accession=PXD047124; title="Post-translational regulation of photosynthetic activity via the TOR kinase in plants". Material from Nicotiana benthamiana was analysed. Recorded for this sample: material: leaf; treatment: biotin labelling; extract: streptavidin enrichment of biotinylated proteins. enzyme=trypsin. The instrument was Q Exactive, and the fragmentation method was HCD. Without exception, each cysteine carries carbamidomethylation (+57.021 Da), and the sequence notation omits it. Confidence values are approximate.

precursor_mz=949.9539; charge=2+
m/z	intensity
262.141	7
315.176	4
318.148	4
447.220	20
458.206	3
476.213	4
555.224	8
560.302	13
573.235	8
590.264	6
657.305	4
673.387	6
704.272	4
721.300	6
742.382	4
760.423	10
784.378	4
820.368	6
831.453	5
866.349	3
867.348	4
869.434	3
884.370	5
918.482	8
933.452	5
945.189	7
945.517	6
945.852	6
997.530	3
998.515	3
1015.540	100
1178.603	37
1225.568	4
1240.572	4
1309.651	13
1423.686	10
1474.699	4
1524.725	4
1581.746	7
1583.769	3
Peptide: LGM[Oxidation]GTNMYPSASLLGQDK [very high]
Modified residues: oxidation on M3; Calculated mass: 1897.8914 Da; Error: +1.0 ppm; Cleavages seen: 13 of 17; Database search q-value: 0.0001
What each peak is:
* 262.141 = y2
* 447.220 = y4
* 560.302 = y5
* 673.387 = y6
* 760.423 = y7
* 831.453 = y8
* 918.482 = y9
* 1015.540 = y10
* 1178.603 = y11
* 1309.651 = y12
* 1423.686 = y13
* 1524.725 = y14
* 1581.746 = y15
* 318.148 = b3
* 476.213 = b5
* 590.264 = b6
* 721.300 = b7
* 884.370 = b8
* 997.530 = y10-H2O
* 998.515 = y10-NH3
* 458.206 = b5-H2O
* 573.235 = b6-NH3
* 657.305 = b7-CH4SO
* 704.272 = b7-NH3
* 820.368 = b8-CH4SO
* 866.349 = b8-H2O
* 867.348 = b8-NH3